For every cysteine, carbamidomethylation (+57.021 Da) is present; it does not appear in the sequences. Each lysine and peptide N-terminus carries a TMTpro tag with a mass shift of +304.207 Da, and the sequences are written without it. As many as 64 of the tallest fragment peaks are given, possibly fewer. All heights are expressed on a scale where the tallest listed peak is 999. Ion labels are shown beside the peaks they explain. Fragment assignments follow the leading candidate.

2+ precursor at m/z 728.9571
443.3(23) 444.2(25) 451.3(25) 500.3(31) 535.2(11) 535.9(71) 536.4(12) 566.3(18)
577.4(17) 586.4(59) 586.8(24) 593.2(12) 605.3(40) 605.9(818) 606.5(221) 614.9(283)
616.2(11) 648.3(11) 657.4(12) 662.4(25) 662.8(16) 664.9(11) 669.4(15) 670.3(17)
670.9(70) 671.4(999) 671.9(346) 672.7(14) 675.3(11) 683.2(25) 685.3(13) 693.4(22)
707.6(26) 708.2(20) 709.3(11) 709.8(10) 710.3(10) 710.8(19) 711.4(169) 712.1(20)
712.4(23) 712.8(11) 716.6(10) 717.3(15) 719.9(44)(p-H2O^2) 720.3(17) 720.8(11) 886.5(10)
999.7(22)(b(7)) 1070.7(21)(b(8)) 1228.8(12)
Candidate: ALIGNILATGLP
Probability correct: 90%
Alternatives: -
Modifications: only the fixed ones
Molecular formula: C61[13C]7H118N14[15N]2O18
Calculated monoisotopic mass: 1455.8986 Da
Share of listed intensity explained: 2%
Bonds covered: 2 of 11
Species: Homo sapiens

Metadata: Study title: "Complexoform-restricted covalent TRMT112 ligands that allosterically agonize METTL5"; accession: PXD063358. Species sampled: Homo sapiens. The sample: strain: Ramos; material: cells; extract: streptavidin enrichment of probe-labelled proteins (protein-directed ABPP); method: TMT multiplex, MS3, Orbitrap; multiplexed conditions: DMSO or competitors FWG-1A, FWG-1B, FWG-2A, FWG-2B (50 µM, 3 h) followed by alkyne probes FWG-3A, FWG-3B, FWG-4A, FWG-4B (10 µM, 1 h); fraction: 01. The proteins underwent trypsin digestion. Acquired with CID fragmentation. Fragment tolerance: 0.5 m/z.